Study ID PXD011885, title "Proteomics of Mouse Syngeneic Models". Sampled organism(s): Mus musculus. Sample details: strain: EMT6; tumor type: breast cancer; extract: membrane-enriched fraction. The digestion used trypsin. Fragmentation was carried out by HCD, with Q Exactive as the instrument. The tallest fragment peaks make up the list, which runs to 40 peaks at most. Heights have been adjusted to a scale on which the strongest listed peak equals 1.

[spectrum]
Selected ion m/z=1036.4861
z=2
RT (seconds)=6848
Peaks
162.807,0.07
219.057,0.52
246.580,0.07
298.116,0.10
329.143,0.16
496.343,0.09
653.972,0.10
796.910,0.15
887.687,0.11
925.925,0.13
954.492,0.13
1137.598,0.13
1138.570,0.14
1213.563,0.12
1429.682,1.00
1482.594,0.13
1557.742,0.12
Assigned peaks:
y12	1429.682
y13 +Q	1557.742
b3 +AQE	329.143
Likeliest peptide: AQEWQPVYSMSQLSFDR
Estimated confidence: tentative
Precursor neutral mass: 2070.958 Da